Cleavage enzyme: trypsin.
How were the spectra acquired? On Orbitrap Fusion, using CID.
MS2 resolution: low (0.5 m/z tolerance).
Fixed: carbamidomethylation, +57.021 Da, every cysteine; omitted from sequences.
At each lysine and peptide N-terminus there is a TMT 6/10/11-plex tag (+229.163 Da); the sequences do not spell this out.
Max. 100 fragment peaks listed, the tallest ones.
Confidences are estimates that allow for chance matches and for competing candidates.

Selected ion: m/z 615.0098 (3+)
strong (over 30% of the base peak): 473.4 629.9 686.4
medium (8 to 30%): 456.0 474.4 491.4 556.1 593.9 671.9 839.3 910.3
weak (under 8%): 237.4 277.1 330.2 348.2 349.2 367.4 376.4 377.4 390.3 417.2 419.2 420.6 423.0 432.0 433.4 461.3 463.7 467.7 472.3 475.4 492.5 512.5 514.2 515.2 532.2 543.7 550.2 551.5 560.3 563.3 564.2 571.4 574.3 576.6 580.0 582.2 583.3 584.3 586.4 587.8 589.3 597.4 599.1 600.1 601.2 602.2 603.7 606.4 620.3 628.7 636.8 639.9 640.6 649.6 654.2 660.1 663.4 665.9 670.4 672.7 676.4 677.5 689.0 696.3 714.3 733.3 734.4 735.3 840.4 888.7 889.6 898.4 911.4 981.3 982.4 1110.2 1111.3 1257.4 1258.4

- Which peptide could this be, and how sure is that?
  SVM(ox)LYAAEM(ox)IPK
How sure: 99%

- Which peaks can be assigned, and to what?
  y1 +K (376.4), y2 +P (473.4), y3 +I (586.4), y4 +M(ox) (733.3), y10++ (714.3), b4 (676.4), b5 +Y (839.3), b6 +A (910.3), b6++ (456.0), b7++ +A (491.4), b8++ +E (556.1), y1 isotope (377.4), y2 isotope (474.4), b5 isotope (840.4), b6 isotope (911.4)

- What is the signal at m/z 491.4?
  That's b7++ at m/z 491.4, in other words the first 7 residues (SVMLYAA), charge 2+.

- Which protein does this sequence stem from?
  Signal recognition particle 19 kDa protein (SRP19, P09132), residues 103 to 114.